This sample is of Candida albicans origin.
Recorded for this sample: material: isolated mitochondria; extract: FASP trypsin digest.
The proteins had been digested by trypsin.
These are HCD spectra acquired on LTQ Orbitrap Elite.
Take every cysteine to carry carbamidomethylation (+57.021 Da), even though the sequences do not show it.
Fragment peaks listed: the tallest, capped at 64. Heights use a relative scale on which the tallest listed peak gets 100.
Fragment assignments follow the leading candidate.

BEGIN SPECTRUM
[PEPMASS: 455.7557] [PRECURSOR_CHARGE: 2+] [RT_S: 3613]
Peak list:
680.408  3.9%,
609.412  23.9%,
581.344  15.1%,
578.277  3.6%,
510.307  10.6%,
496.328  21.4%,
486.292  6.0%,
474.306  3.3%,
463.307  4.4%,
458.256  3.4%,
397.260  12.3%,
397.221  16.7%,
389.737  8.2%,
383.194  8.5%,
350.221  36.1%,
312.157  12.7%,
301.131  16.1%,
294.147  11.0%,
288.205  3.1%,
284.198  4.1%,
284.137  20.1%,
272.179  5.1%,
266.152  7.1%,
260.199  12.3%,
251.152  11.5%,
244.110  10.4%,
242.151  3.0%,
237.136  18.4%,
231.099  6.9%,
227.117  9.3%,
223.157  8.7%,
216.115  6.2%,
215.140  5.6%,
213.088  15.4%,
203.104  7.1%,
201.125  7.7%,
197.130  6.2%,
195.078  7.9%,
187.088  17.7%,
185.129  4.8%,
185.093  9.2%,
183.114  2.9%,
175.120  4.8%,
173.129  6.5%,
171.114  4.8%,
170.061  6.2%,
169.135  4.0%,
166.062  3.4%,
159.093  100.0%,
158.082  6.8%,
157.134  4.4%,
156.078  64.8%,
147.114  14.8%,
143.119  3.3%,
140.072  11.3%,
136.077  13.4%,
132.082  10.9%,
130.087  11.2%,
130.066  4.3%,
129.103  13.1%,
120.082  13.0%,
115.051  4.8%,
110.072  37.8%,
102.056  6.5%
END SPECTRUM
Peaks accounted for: 156.078: y1 +H; 227.117: y2 +A; 284.137: y3 +G; 397.221: y4 +L; 510.307: y5 +L; 581.344: y6 +A; 680.408: y7 +V; 231.099: b2 +ET; 213.088: b2-H2O; 312.157: b3-H2O; 383.194: b4-H2O; 102.056: a1; 203.104: a2; 242.151: internal LGA; 284.198: internal VAL; 110.072: imm. H
Shortlist:
1. ETVALLGAH (confidence 0.99)
Elemental formula: C40H67N11O13
Theoretical neutral mass: 909.4920 Da
Error: +5.3 ppm
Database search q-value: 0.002
Protein: Cytochrome c peroxidase, mitochondrial (CCP1, Q5AEN1)
Protein's organism: Candida albicans
Specificity: one end was not made by the enzyme
Order taken from the database: E1-T2